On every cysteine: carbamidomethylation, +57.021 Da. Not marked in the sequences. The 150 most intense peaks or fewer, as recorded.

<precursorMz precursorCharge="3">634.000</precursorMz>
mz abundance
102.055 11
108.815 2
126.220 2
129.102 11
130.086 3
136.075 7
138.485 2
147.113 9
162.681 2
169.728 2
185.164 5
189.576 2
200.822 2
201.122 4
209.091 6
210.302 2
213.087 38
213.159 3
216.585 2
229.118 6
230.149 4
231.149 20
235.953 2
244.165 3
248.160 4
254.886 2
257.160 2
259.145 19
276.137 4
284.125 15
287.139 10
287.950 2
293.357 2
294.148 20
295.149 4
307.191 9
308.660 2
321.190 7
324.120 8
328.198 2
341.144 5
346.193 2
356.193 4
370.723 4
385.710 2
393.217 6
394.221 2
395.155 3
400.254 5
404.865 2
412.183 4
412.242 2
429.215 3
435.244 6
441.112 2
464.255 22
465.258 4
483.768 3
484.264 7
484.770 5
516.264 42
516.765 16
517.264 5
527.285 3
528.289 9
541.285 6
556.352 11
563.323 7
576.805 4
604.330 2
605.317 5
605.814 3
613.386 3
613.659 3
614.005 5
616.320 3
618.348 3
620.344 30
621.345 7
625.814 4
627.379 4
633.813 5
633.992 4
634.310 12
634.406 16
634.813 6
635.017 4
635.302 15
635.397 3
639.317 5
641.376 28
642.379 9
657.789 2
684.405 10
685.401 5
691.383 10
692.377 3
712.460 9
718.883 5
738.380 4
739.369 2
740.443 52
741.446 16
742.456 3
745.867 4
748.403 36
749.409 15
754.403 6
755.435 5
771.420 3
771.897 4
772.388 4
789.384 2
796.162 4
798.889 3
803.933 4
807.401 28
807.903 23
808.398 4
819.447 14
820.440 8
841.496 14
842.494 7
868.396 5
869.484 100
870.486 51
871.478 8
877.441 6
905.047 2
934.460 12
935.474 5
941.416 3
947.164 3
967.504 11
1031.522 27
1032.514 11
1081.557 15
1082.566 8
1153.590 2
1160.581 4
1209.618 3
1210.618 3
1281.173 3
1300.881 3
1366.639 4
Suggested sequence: GSQRVLVEPDAGAGVAVM(ox)K
P(correct): 99%
Lower-ranked matches: n/a
Formula: C80H138N24O27S | Calculated monoisotopic mass: 1898.9884 Da | Bonds covered: 15 of 18 | Source protein: Enoyl-CoA delta isomerase 1, mitochondrial (ECI1, P42126)
Fragment matches: {"147.113": "y1", "294.148": "y2", "393.217": "y3", "464.255": "y4", "563.323": "y5", "620.344": "y6", "691.383": "y7", "346.193": "y7++", "748.403": "y8", "819.447": "y9", "934.460": "y10", "1031.522": "y11", "516.264": "y11++", "1160.581": "y12", "429.215": "b4", "528.289": "b5", "641.376": "b6", "321.190": "b6++", "740.443": "b7", "370.723": "b7++", "869.484": "b8", "435.244": "b8++", "483.768": "b9++", "1081.557": "b10", "541.285": "b10++", "576.805": "b11++", "1209.618": "b12", "605.317": "b12++", "718.883": "b15++", "754.403": "b16++", "803.933": "b17++", "877.441": "b18++", "129.102": "y1-H2O", "130.086": "y1-NH3", "230.149": "y2-CH4SO", "276.137": "y2-H2O", "400.254": "y4-CH4SO", "627.379": "y7-CH4SO", "684.405": "y8-CH4SO", "484.264": "y11-CH4SO++", "185.164": "VL-CO internal", "201.122": "VE-CO internal", "213.087": "PD internal", "213.159": "VL internal", "229.118": "VE internal", "284.125": "PDA internal", "341.144": "PDAG internal", "412.183": "PDAGA internal", "102.055": "imm(E)", "295.149": "y2 iso1", "394.221": "y3 iso1", "465.258": "y4 iso1", "484.770": "y11-CH4SO++ iso1", "516.765": "y11++ iso1", "517.264": "y11++ iso2", "605.814": "b12++ iso1", "621.345": "y6 iso1", "642.379": "b6 iso1", "741.446": "b7 iso1", "742.456": "b7 iso2", "749.409": "y8 iso1", "870.486": "b8 iso1", "1082.566": "b10 iso1", "1210.618": "b12 iso1"}

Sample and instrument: Organism: Homo sapiens. MS2 fragmentation method: HCD.